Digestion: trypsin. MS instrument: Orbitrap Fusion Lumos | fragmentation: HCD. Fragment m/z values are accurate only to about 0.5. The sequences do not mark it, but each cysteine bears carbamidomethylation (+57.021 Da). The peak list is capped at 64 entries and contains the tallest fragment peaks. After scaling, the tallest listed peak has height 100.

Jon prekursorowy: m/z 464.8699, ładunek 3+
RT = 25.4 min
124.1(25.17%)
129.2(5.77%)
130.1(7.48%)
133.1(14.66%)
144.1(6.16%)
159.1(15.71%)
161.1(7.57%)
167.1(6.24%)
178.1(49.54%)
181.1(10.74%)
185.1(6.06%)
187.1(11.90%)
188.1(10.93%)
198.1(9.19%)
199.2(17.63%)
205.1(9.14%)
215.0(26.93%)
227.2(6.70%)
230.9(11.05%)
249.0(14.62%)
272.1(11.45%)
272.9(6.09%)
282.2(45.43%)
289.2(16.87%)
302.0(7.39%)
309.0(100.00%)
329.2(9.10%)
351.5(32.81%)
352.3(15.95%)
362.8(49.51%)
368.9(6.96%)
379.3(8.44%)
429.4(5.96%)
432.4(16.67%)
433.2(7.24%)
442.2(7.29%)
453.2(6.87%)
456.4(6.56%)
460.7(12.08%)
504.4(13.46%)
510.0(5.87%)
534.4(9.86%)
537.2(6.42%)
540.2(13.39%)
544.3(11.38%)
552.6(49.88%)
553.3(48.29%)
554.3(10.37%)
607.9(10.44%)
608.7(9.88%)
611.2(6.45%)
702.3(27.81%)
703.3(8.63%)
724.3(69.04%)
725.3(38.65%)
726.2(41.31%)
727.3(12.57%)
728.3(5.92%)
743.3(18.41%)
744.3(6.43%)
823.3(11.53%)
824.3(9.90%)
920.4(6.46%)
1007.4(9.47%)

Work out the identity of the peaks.
| m/z | ion |
|---|---|
| 159.1 | immonium W |
| 167.1 | y1-H2O |
| 185.1 | y1 |
| 272.1 | b2-NH3 |
| 282.2 | y2 |
| 289.2 | b2 |
| 432.4 | y6++ |
| 460.7 | y7++ |
| 504.4 | y8++ |
| 540.2 | y4 |
| 552.6 | y9++ |
| 607.9 | y10-H2O++ |
| 726.2 | y5 |
| 727.3 | y5 13C |
| 920.4 | y7 |
| 1007.4 | y8 |

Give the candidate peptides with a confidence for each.
  CQPSGHWEEPR(+10) [99%]

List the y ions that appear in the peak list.
y1, y2, y4, y5, y6, y7, y8 and y9.

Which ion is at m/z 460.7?
For m/z 460.7, the assignment is y7++: the last 7 residues (GHWEEPR), charge 2+.

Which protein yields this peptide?
Aggrecan core protein (ACAN, Q29011), residues 2394 to 2404; it is shared, with other genes numbering 25.